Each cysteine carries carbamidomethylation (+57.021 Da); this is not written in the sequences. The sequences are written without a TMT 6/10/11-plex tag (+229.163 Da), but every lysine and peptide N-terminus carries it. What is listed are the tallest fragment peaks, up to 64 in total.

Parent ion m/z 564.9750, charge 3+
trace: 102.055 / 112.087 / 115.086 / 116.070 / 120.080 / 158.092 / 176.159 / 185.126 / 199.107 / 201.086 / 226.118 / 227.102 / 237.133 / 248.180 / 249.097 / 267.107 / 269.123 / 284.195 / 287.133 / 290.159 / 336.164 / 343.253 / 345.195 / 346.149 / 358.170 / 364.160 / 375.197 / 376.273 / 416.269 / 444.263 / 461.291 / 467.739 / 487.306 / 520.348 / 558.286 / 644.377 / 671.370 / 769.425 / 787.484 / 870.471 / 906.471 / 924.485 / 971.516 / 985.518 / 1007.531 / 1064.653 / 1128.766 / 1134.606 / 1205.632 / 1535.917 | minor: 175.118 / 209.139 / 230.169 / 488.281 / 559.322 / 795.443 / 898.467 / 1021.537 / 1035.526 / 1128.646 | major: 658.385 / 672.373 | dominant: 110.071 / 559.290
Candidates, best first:
1) DVDIPEHVALAER, 99%
Elemental formula: C71[13C]4H122N19[15N]O24; Calculated monoisotopic mass: 1691.9045 Da; Matched intensity: 88%; Organism: Nematostella vectensis; Order not fixed by the main ion series: A11-E12
Ions assigned: E immonium = 102.055, H immonium = 110.071, R-17 immonium = 112.087, y1-17 = 158.092, y1 = 175.118, AL internal = 185.126, PE-28 internal = 199.107, AE internal = 201.086, HV-28 internal = 209.139, PE internal = 227.102, tag ion = 230.169, HV internal = 237.133, EH-18 internal = 249.097, EH internal = 267.107, VAL internal = 284.195, y2-17 = 287.133, b1 = 345.195, PEH-18 internal = 346.149, y3-17 = 358.170, PEH internal = 364.160, y3 = 375.197, a2 = 416.269, b2 = 444.263, y4 = 488.281, b3 = 559.290, y5 = 559.322, a4 = 644.377, y6 = 658.385, b4 = 672.373, b5 = 769.425, y7 = 795.443, a6 = 870.471, b6 = 898.467, y8-18 = 906.471, y8 = 924.485, a7 = 1007.531, y9 = 1021.537, b7 = 1035.526, b9 = 1205.632

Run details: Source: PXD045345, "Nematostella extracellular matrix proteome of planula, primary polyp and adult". Derived from Nematostella vectensis. Sample details: material: decellularized mesoglea (extracellular matrix). Peptides were generated by digestion with trypsin. MS used: Q Exactive.